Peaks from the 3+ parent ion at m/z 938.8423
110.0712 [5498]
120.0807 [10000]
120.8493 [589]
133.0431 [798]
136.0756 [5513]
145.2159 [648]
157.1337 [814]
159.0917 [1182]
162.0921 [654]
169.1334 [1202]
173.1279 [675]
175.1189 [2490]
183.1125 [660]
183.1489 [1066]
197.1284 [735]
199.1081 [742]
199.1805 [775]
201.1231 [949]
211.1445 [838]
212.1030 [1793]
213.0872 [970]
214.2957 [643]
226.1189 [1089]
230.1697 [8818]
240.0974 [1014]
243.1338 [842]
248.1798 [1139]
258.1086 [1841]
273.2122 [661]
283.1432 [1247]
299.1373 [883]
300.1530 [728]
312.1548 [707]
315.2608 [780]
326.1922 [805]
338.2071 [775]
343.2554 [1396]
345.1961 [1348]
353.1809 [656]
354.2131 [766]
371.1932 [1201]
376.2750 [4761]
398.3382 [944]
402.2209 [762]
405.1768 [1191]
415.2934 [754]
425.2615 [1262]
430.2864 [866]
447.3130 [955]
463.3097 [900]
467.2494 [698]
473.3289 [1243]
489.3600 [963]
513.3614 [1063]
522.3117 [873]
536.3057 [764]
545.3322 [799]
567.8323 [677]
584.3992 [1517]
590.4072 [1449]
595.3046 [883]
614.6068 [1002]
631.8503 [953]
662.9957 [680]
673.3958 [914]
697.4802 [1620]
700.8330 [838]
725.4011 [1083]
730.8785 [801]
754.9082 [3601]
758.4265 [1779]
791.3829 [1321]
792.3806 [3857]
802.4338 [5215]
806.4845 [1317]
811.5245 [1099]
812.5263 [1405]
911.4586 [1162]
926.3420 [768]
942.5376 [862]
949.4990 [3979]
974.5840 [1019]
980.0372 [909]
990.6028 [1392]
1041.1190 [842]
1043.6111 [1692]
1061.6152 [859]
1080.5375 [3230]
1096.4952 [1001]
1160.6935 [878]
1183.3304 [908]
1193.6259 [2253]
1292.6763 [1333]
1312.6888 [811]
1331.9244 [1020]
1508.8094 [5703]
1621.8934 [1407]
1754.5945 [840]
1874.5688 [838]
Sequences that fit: {"[+229.1629]-LAMQEFMILPVGASSFK[+229.1629]EAMR": "secure"}
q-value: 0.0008
Protein's organism: Mus musculus
Residues whose order the peaks leave open: A2-M3, P10-V11, G12-M20
Peaks accounted for:
120.0807 imm. F
230.1697 whole tag
1508.8094 y12+
802.4338 b5+
949.4990 b6+
754.9082 y12++
1080.5375 b7+
175.1189 y1+
1193.6259 b8+
1621.8934 y13+
343.2554 b1+
405.1768 internal QEF
673.3958 b4+
1312.6888 y10+
545.3322 b3+
315.2608 a1+

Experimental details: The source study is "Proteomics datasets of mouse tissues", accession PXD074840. Sampled organism(s): Mus musculus. The sample: strain: C57BL/6N; sex: male and female mixed in TMT set. The protease used was trypsin. The fragmentation method was HCD, and the measurements were made on Orbitrap Exploris 240.